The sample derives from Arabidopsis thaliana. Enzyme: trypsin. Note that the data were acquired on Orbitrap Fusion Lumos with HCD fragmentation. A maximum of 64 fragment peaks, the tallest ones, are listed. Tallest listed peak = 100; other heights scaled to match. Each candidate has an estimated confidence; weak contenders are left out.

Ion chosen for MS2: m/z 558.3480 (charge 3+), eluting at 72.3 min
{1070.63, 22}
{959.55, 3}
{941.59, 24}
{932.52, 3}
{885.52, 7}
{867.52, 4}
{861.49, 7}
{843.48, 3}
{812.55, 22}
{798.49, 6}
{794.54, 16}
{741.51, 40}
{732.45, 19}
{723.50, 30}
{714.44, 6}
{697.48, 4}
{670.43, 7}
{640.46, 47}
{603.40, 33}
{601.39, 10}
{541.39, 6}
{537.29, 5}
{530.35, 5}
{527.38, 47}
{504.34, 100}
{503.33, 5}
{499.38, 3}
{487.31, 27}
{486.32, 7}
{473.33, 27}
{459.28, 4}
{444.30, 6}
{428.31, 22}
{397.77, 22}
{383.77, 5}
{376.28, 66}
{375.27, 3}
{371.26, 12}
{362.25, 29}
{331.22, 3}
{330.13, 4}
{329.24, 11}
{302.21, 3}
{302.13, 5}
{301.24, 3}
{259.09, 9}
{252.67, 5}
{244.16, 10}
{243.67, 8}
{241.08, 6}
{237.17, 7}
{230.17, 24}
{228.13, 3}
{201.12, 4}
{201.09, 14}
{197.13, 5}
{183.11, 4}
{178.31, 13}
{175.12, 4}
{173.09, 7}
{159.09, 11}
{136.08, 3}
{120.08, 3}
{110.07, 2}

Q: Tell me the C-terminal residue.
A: K (lysine).

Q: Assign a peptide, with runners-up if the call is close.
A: [+229.1629]-VVVLTAEEVQK[+229.1629] (99%)

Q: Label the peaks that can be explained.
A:
y(1) 376.28
y(2) 504.34
y(2)++ 252.67
y(3) 603.40
y(3)++ 302.21
y(4) 732.45
y(5) 861.49
y(6) 932.52
b(1) 329.24
b(2) 428.31
b(3) 527.38
b(4) 640.46
b(5) 741.51
b(6) 812.55
b(7) 941.59
b(8) 1070.63
y(2)-H2O 486.32
y(2)-NH3 487.31
y(2)-NH3++ 244.16
y(4)-H2O 714.44
y(5)-H2O 843.48
b(5)-H2O 723.50
b(6)-H2O 794.54
a(1) 301.24
a(3) 499.38
int TA 173.09
int AE 201.09
int VQ 228.13
int EE-H2O 241.08
int EE 259.09
int TAE 302.13
int AEE 330.13
intact tag 230.17

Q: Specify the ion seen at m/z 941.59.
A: Assignment for m/z 941.59: b(7), i.e. the first 7 residues (VVVLTAE), charge 1+.

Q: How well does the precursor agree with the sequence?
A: The theoretical m/z is 558.3465, which gives an error of +2.7 ppm.

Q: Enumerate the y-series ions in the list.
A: y1, y2, y3, y4, y5 and y6.